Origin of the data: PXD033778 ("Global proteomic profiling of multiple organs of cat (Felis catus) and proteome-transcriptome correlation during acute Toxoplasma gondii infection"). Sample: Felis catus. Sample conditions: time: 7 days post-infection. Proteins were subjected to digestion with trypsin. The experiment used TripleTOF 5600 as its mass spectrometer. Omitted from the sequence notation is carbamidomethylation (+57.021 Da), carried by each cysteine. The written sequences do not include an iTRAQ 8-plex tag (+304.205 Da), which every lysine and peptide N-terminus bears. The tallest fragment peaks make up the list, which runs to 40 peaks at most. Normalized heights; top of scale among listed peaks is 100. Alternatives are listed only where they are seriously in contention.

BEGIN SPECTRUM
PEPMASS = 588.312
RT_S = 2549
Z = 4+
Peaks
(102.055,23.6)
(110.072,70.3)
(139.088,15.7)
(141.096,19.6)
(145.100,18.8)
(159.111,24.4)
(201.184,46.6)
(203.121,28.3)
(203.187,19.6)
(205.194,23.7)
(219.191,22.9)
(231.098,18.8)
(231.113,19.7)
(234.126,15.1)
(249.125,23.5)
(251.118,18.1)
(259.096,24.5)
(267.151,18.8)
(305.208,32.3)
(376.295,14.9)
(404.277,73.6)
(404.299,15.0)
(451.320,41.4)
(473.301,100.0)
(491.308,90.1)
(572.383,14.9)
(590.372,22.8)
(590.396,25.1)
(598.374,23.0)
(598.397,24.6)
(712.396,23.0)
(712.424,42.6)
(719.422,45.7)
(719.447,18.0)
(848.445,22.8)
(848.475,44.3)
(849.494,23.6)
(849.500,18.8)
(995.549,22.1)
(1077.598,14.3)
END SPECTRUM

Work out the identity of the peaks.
{"102.055": "imm E", "110.072": "imm H", "404.277": "b1", "451.320": "y1", "473.301": "b2-H2O", "491.308": "b2", "590.372": "b3", "598.397": "y2", "712.424": "y3", "719.422": "b4", "848.475": "b5", "849.494": "y4", "995.549": "b6", "1077.598": "y6"}

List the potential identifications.
VSVEEFFMDLHNFK
Confidence: 99%
Other possibilities: nothing close

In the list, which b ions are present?
b1, b2, b3, b4, b5 and b6.

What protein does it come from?
Diaphanous related formin 1 (DIAPH1, A0ABI8AE15), residues 1147 to 1160.